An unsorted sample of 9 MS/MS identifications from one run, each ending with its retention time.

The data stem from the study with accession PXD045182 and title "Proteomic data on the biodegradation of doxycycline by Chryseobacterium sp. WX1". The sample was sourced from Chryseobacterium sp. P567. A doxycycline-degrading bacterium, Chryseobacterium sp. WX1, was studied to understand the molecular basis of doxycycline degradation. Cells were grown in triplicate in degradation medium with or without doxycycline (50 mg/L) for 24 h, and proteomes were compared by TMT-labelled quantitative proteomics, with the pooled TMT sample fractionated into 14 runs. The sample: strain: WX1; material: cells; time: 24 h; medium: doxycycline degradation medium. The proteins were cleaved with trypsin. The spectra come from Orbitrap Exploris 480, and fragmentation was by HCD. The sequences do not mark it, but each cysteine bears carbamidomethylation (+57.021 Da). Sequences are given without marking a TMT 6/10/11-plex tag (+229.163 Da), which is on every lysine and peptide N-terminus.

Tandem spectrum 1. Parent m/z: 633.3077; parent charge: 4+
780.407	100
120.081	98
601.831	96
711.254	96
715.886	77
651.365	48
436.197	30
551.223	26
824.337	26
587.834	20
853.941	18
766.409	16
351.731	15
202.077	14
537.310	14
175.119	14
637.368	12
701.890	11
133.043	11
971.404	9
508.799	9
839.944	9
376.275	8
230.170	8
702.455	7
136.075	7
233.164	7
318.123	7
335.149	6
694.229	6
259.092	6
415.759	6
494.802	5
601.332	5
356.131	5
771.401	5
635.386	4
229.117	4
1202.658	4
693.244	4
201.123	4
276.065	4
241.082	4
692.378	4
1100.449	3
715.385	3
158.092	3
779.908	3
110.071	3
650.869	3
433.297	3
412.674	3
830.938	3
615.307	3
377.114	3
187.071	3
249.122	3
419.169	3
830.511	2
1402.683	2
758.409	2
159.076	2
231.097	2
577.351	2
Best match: KDQWGEVEEFICDTCR
Confidence in the match: 99%
Could also be: -
Annotated peaks:
780.407	100 "b9++"
120.081	98 "imm(F)"
601.831	96 "b6++"
711.254	96 "y5"
715.886	77 "b8++"
651.365	48 "b7++"
436.197	30 "y3"
551.223	26 "y4"
824.337	26 "y6"
587.834	20 "?"
853.941	18 "b10++"
766.409	16 "?"
351.731	15 "b2++"
202.077	14 "?"
537.310	14 "b5++"
175.119	14 "y1"
637.368	12 "?"
701.890	11 "?"
133.043	11 "imm(C(cam))"
971.404	9 "y7"
508.799	9 "b4++"
839.944	9 "?"
376.275	8 "?"
230.170	8 "intact tag"
702.455	7 "b2"
136.075	7 "?"
233.164	7 "?"
318.123	7 "y2-NH3"
335.149	6 "y2"
694.229	6 "y5-NH3"
259.092	6 "int EE"
415.759	6 "b3++"
494.802	5 "?"
601.332	5 "?"
356.131	5 "y5++"
771.401	5 "b9-H2O++"
635.386	4 "?"
229.117	4 "int EV"
1202.658	4 "b6"
693.244	4 "y5-H2O"
201.123	4 "int EV-CO"
276.065	4 "int CD"
241.082	4 "int EE-H2O"
692.378	4 "?"
1100.449	3 "y8"
715.385	3 "?"
158.092	3 "y1-NH3"
779.908	3 "?"
110.071	3 "?"
650.869	3 "?"
433.297	3 "?"
412.674	3 "y6++"
830.938	3 "?"
615.307	3 "?"
377.114	3 "int CDT"
187.071	3 "int GE"
249.122	3 "?"
419.169	3 "y3-NH3"
830.511	2 "b3"
1402.683	2 "?"
758.409	2 "?"
159.076	2 "int GE-CO"
231.097	2 "int EE-CO"
577.351	2 "?"
Retention time: 39.8 min

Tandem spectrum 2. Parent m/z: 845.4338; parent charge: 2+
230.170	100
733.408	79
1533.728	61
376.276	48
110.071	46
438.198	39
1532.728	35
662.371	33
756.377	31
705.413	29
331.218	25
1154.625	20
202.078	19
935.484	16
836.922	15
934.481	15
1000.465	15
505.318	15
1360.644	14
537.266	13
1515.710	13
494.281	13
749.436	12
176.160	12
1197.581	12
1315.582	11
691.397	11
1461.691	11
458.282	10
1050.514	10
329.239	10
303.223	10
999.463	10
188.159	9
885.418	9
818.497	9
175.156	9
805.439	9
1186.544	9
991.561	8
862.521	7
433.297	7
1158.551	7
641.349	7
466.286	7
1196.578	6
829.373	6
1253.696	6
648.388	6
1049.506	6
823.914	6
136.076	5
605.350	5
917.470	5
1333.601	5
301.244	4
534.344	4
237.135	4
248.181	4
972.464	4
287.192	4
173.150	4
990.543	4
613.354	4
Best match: TYFDENWEK
Confidence in the match: 99%
Could also be: -
Annotated peaks:
230.170	100 "intact tag"
733.408	79 "?"
1533.728	61 "?"
376.276	48 "y1"
110.071	46 "?"
438.198	39 "?"
1532.728	35 "?"
662.371	33 "?"
756.377	31 "b4"
705.413	29 "?"
331.218	25 "b1"
1154.625	20 "?"
202.078	19 "?"
935.484	16 "y5 iso1"
836.922	15 "precursor-NH3++"
934.481	15 "y5"
1000.465	15 "?"
505.318	15 "y2"
1360.644	14 "?"
537.266	13 "?"
1515.710	13 "?"
494.281	13 "b2"
749.436	12 "?"
176.160	12 "?"
1197.581	12 "?"
1315.582	11 "?"
691.397	11 "y3"
1461.691	11 "?"
458.282	10 "?"
1050.514	10 "?"
329.239	10 "?"
303.223	10 "a1"
999.463	10 "b6"
188.159	9 "?"
885.418	9 "b5"
818.497	9 "?"
175.156	9 "?"
805.439	9 "y4"
1186.544	9 "?"
991.561	8 "?"
862.521	7 "?"
433.297	7 "?"
1158.551	7 "?"
641.349	7 "b3"
466.286	7 "a2"
1196.578	6 "y7"
829.373	6 "?"
1253.696	6 "?"
648.388	6 "?"
1049.506	6 "y6"
823.914	6 "?"
136.076	5 "imm(Y)"
605.350	5 "?"
917.470	5 "?"
1333.601	5 "?"
301.244	4 "?"
534.344	4 "?"
237.135	4 "?"
248.181	4 "?"
972.464	4 "?"
287.192	4 "?"
173.150	4 "?"
990.543	4 "?"
613.354	4 "a3"
Retention time: 32.9 min

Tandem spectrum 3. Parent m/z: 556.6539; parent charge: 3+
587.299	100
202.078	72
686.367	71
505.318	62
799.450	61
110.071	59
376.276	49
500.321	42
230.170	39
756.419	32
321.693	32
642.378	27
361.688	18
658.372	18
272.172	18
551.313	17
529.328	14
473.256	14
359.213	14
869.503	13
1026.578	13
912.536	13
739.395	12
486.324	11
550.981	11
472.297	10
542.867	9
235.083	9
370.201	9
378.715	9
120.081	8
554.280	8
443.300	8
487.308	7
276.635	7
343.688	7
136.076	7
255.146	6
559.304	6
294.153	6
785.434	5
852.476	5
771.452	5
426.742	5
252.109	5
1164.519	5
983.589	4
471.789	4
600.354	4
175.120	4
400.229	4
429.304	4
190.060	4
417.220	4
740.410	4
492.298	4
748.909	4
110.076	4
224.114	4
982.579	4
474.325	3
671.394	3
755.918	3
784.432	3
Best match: ENNVLINHEK
Confidence in the match: 99%
Could also be: -
Annotated peaks:
587.299	100 "b3"
202.078	72 "?"
686.367	71 "b4"
505.318	62 "y2"
799.450	61 "b5"
110.071	59 "imm(H)"
376.276	49 "y1"
500.321	42 "?"
230.170	39 "intact tag"
756.419	32 "y4"
321.693	32 "y3++"
642.378	27 "y3"
361.688	18 "?"
658.372	18 "a4"
272.172	18 "?"
551.313	17 "precursor-NH3+++ iso1"
529.328	14 "?"
473.256	14 "b2"
359.213	14 "b1"
869.503	13 "y5"
1026.578	13 "b7"
912.536	13 "b6"
739.395	12 "y4-NH3"
486.324	11 "?"
550.981	11 "precursor-NH3+++"
472.297	10 "?"
542.867	9 "?"
235.083	9 "?"
370.201	9 "y4-NH3++"
378.715	9 "y4++"
120.081	8 "?"
554.280	8 "?"
443.300	8 "?"
487.308	7 "y2-H2O"
276.635	7 "?"
343.688	7 "?"
136.076	7 "?"
255.146	6 "?"
559.304	6 "a3"
294.153	6 "?"
785.434	5 "?"
852.476	5 "y5-NH3"
771.452	5 "a5"
426.742	5 "y5-NH3++"
252.109	5 "int NH"
1164.519	5 "?"
983.589	4 "?"
471.789	4 "?"
600.354	4 "?"
175.120	4 "?"
400.229	4 "?"
429.304	4 "?"
190.060	4 "?"
417.220	4 "?"
740.410	4 "?"
492.298	4 "?"
748.909	4 "?"
110.076	4 "?"
224.114	4 "int NH-CO"
982.579	4 "?"
474.325	3 "?"
671.394	3 "?"
755.918	3 "?"
784.432	3 "?"
Retention time: 20.4 min

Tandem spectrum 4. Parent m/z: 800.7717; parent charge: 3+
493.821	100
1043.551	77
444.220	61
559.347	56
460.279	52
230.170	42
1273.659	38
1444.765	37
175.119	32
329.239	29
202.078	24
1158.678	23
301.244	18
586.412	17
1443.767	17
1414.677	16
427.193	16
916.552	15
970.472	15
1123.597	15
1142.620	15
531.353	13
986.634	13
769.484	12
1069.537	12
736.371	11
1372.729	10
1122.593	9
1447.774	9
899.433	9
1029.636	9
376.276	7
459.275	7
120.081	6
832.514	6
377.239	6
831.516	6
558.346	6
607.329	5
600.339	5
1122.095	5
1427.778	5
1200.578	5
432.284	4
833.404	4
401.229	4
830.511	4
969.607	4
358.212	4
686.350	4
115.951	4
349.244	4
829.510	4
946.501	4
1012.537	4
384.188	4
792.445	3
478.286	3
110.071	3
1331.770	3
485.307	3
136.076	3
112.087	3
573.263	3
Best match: FTEEYAVMVDPFRPLK
Confidence in the match: 99%
Could also be: -
Annotated peaks:
493.821	100 "y6++"
1043.551	77 "?"
444.220	61 "?"
559.347	56 "?"
460.279	52 "b2-H2O"
230.170	42 "intact tag"
1273.659	38 "?"
1444.765	37 "?"
175.119	32 "?"
329.239	29 "?"
202.078	24 "?"
1158.678	23 "?"
301.244	18 "?"
586.412	17 "y3"
1443.767	17 "?"
1414.677	16 "b10"
427.193	16 "?"
916.552	15 "?"
970.472	15 "b6"
1123.597	15 "?"
1142.620	15 "?"
531.353	13 "?"
986.634	13 "y6"
769.484	12 "?"
1069.537	12 "b7"
736.371	11 "b4"
1372.729	10 "?"
1122.593	9 "?"
1447.774	9 "?"
899.433	9 "b5"
1029.636	9 "?"
376.276	7 "y1"
459.275	7 "?"
120.081	6 "imm(F)"
832.514	6 "?"
377.239	6 "b1"
831.516	6 "?"
558.346	6 "?"
607.329	5 "b3"
600.339	5 "?"
1122.095	5 "?"
1427.778	5 "?"
1200.578	5 "b8"
432.284	4 "?"
833.404	4 "?"
401.229	4 "int PFR"
830.511	4 "?"
969.607	4 "y6-NH3"
358.212	4 "?"
686.350	4 "?"
115.951	4 "?"
349.244	4 "a1"
829.510	4 "?"
946.501	4 "?"
1012.537	4 "y15++"
384.188	4 "?"
792.445	3 "?"
478.286	3 "b2"
110.071	3 "?"
1331.770	3 "y9"
485.307	3 "y6-NH3++"
136.076	3 "imm(Y)"
112.087	3 "imm(R-NH3)"
573.263	3 "?"
Retention time: 42.1 min

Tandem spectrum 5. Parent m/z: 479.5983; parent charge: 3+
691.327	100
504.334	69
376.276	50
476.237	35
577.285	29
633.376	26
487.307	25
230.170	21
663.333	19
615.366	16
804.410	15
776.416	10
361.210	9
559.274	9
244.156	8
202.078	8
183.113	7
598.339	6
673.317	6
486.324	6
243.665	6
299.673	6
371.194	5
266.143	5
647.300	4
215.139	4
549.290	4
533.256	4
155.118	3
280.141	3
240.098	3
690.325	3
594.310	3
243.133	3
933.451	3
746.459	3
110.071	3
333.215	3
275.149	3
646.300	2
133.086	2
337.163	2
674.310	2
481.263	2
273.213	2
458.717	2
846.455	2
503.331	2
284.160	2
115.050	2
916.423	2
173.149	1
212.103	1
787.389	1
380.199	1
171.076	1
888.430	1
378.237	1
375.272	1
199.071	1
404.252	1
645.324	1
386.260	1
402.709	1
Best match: MDTNLEQK
Confidence in the match: 99%
Could also be: -
Annotated peaks:
691.327	100 "b4"
504.334	69 "y2"
376.276	50 "y1"
476.237	35 "b2"
577.285	29 "b3"
633.376	26 "y3"
487.307	25 "y2-NH3"
230.170	21 "intact tag"
663.333	19 "a4"
615.366	16 "y3-H2O"
804.410	15 "b5"
776.416	10 "a5"
361.210	9 "b1"
559.274	9 "b3-H2O"
244.156	8 "y2-NH3++"
202.078	8 "?"
183.113	7 "?"
598.339	6 "?"
673.317	6 "b4-H2O"
486.324	6 "y2-H2O"
243.665	6 "?"
299.673	6 "?"
371.194	5 "int LEQ"
266.143	5 "?"
647.300	4 "?"
215.139	4 "int LE-CO"
549.290	4 "a3"
533.256	4 "?"
155.118	3 "?"
280.141	3 "?"
240.098	3 "?"
690.325	3 "?"
594.310	3 "?"
243.133	3 "int LE"
933.451	3 "b6"
746.459	3 "y4"
110.071	3 "?"
333.215	3 "a1"
275.149	3 "?"
646.300	2 "?"
133.086	2 "?"
337.163	2 "?"
674.310	2 "?"
481.263	2 "?"
273.213	2 "?"
458.717	2 "?"
846.455	2 "?"
503.331	2 "?"
284.160	2 "?"
115.050	2 "?"
916.423	2 "b6-NH3"
173.149	1 "?"
212.103	1 "?"
787.389	1 "b5-NH3"
380.199	1 "?"
171.076	1 "?"
888.430	1 "?"
378.237	1 "?"
375.272	1 "?"
199.071	1 "?"
404.252	1 "?"
645.324	1 "?"
386.260	1 "?"
402.709	1 "?"
Retention time: 23.2 min

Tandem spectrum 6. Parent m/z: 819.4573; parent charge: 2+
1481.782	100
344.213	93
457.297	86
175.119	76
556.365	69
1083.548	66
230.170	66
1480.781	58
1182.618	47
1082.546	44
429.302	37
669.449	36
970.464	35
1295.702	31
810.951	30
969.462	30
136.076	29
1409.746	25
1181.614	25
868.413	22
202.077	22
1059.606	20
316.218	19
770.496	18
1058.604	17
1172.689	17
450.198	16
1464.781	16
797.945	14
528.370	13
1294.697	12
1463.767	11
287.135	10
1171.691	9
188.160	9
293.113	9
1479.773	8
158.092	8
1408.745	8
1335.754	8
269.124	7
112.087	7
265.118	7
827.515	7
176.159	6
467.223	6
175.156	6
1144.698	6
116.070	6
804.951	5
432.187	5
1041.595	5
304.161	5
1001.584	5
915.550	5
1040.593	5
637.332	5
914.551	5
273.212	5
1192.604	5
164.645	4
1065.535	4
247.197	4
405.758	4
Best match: NLVLTGSSGLYER
Confidence in the match: 99%
Could also be: -
Annotated peaks:
1481.782	100 "?"
344.213	93 "b1"
457.297	86 "b2"
175.119	76 "y1"
556.365	69 "b3"
1083.548	66 "?"
230.170	66 "intact tag"
1480.781	58 "?"
1182.618	47 "?"
1082.546	44 "y10"
429.302	37 "a2"
669.449	36 "b4"
970.464	35 "y9 iso1"
1295.702	31 "?"
810.951	30 "?"
969.462	30 "y9"
136.076	29 "imm(Y)"
1409.746	25 "?"
1181.614	25 "y11"
868.413	22 "y8"
202.077	22 "?"
1059.606	20 "b9 iso1"
316.218	19 "a1"
770.496	18 "b5"
1058.604	17 "b9"
1172.689	17 "?"
450.198	16 "y3-NH3"
1464.781	16 "?"
797.945	14 "?"
528.370	13 "a3"
1294.697	12 "y12"
1463.767	11 "?"
287.135	10 "y2-NH3"
1171.691	9 "b10"
188.160	9 "?"
293.113	9 "int YE"
1479.773	8 "?"
158.092	8 "y1-NH3"
1408.745	8 "?"
1335.754	8 "?"
269.124	7 "?"
112.087	7 "imm(R-NH3)"
265.118	7 "int YE-CO"
827.515	7 "b6"
176.159	6 "?"
467.223	6 "y3"
175.156	6 "?"
1144.698	6 "?"
116.070	6 "?"
804.951	5 "?"
432.187	5 "?"
1041.595	5 "b9-H2O iso1"
304.161	5 "y2"
1001.584	5 "b8"
915.550	5 "b7 iso1"
1040.593	5 "b9-H2O"
637.332	5 "y5"
914.551	5 "b7"
273.212	5 "?"
1192.604	5 "?"
164.645	4 "?"
1065.535	4 "?"
247.197	4 "?"
405.758	4 "?"
Retention time: 31.5 min

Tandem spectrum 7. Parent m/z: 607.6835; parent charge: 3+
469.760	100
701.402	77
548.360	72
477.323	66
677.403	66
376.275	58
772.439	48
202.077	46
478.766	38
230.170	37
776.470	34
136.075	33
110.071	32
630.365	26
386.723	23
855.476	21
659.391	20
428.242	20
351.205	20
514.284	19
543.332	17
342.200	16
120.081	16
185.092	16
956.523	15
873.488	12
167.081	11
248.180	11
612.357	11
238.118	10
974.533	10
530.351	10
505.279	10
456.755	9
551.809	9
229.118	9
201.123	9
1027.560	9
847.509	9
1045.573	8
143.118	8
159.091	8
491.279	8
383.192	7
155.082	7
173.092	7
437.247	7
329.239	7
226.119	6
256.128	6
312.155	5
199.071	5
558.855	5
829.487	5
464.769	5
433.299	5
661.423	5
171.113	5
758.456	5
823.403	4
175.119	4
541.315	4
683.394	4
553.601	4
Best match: VVDSAATTAVEATK
Confidence in the match: 99%
Could also be: -
Annotated peaks:
469.760	100 "?"
701.402	77 "b5"
548.360	72 "y3"
477.323	66 "y2"
677.403	66 "y4"
376.275	58 "y1"
772.439	48 "b6"
202.077	46 "?"
478.766	38 "?"
230.170	37 "intact tag"
776.470	34 "y5"
136.075	33 "?"
110.071	32 "?"
630.365	26 "b4"
386.723	23 "?"
855.476	21 "b7-H2O"
659.391	20 "y4-H2O"
428.242	20 "?"
351.205	20 "?"
514.284	19 "?"
543.332	17 "b3"
342.200	16 "?"
120.081	16 "?"
185.092	16 "?"
956.523	15 "b8-H2O"
873.488	12 "b7"
167.081	11 "?"
248.180	11 "?"
612.357	11 "b4-H2O"
238.118	10 "?"
974.533	10 "b8"
530.351	10 "y3-H2O"
505.279	10 "?"
456.755	9 "?"
551.809	9 "?"
229.118	9 "int VE"
201.123	9 "int VE-CO"
1027.560	9 "b9-H2O"
847.509	9 "y6"
1045.573	8 "b9"
143.118	8 "int AV-CO"
159.091	8 "?"
491.279	8 "?"
383.192	7 "?"
155.082	7 "int AT-H2O"
173.092	7 "int AT"
437.247	7 "?"
329.239	7 "b1"
226.119	6 "?"
256.128	6 "?"
312.155	5 "?"
199.071	5 "?"
558.855	5 "?"
829.487	5 "?"
464.769	5 "?"
433.299	5 "?"
661.423	5 "?"
171.113	5 "int AV"
758.456	5 "y5-H2O"
823.403	4 "?"
175.119	4 "?"
541.315	4 "?"
683.394	4 "b5-H2O"
553.601	4 "?"
Retention time: 29.1 min

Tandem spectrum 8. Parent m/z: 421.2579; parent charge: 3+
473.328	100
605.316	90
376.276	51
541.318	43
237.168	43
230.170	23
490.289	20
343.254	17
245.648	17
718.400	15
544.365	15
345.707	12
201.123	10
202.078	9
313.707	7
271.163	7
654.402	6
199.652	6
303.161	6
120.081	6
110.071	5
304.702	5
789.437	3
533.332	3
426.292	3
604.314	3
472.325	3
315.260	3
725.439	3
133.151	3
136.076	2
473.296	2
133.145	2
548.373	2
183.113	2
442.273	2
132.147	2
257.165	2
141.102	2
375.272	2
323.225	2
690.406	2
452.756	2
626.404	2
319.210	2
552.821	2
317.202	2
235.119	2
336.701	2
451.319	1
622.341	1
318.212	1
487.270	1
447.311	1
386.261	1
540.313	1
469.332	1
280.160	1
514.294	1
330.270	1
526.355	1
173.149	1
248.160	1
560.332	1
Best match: LM[Oxidation]DIAPK
Confidence in the match: 99%
Could also be: -
Annotated peaks:
473.328	100 "y2"
605.316	90 "b3"
376.276	51 "y1"
541.318	43 "b3-CH4SO"
237.168	43 "y2++"
230.170	23 "intact tag"
490.289	20 "b2"
343.254	17 "b1"
245.648	17 "?"
718.400	15 "b4"
544.365	15 "y3"
345.707	12 "?"
201.123	10 "?"
202.078	9 "?"
313.707	7 "?"
271.163	7 "?"
654.402	6 "b4-CH4SO"
199.652	6 "?"
303.161	6 "?"
120.081	6 "?"
110.071	5 "?"
304.702	5 "?"
789.437	3 "b5"
533.332	3 "?"
426.292	3 "b2-CH4SO"
604.314	3 "?"
472.325	3 "?"
315.260	3 "a1"
725.439	3 "b5-CH4SO"
133.151	3 "?"
136.076	2 "?"
473.296	2 "?"
133.145	2 "?"
548.373	2 "?"
183.113	2 "?"
442.273	2 "?"
132.147	2 "?"
257.165	2 "?"
141.102	2 "?"
375.272	2 "?"
323.225	2 "?"
690.406	2 "a4"
452.756	2 "?"
626.404	2 "?"
319.210	2 "?"
552.821	2 "?"
317.202	2 "?"
235.119	2 "?"
336.701	2 "?"
451.319	1 "?"
622.341	1 "?"
318.212	1 "?"
487.270	1 "?"
447.311	1 "?"
386.261	1 "?"
540.313	1 "?"
469.332	1 "?"
280.160	1 "?"
514.294	1 "?"
330.270	1 "?"
526.355	1 "y3-H2O"
173.149	1 "?"
248.160	1 "?"
560.332	1 "?"
Retention time: 28.4 min

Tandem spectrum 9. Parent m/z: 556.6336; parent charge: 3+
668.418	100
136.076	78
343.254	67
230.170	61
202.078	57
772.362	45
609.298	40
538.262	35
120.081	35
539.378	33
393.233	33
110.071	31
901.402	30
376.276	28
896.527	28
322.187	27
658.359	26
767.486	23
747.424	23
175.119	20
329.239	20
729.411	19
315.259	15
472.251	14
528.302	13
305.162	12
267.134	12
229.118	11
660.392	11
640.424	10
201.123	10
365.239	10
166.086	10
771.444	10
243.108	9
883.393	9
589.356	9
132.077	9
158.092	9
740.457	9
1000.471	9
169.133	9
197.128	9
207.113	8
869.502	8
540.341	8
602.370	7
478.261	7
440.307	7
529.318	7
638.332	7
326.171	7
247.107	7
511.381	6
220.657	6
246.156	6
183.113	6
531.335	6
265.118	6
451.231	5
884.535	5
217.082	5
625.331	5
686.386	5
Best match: IPVEVEYASEFR
Confidence in the match: 99%
Could also be: -
Annotated peaks:
668.418	100 "b4"
136.076	78 "imm(Y)"
343.254	67 "b1"
230.170	61 "intact tag"
202.078	57 "?"
772.362	45 "y6"
609.298	40 "y5"
538.262	35 "y4"
120.081	35 "imm(F)"
539.378	33 "b3"
393.233	33 "?"
110.071	31 "?"
901.402	30 "y7"
376.276	28 "?"
896.527	28 "b6"
322.187	27 "y2"
658.359	26 "?"
767.486	23 "b5"
747.424	23 "?"
175.119	20 "y1"
329.239	20 "?"
729.411	19 "?"
315.259	15 "a1"
472.251	14 "?"
528.302	13 "?"
305.162	12 "y2-NH3"
267.134	12 "?"
229.118	11 "int VE"
660.392	11 "?"
640.424	10 "a4"
201.123	10 "int VE-CO"
365.239	10 "?"
166.086	10 "?"
771.444	10 "?"
243.108	9 "?"
883.393	9 "y7-H2O"
589.356	9 "?"
132.077	9 "?"
158.092	9 "y1-NH3"
740.457	9 "?"
1000.471	9 "y8"
169.133	9 "int PV-CO"
197.128	9 "int PV"
207.113	8 "?"
869.502	8 "?"
540.341	8 "?"
602.370	7 "?"
478.261	7 "?"
440.307	7 "b2"
529.318	7 "?"
638.332	7 "?"
326.171	7 "int PVE"
247.107	7 "?"
511.381	6 "a3"
220.657	6 "?"
246.156	6 "?"
183.113	6 "?"
531.335	6 "?"
265.118	6 "?"
451.231	5 "y3"
884.535	5 "?"
217.082	5 "int SE"
625.331	5 "?"
686.386	5 "?"
Retention time: 38.0 min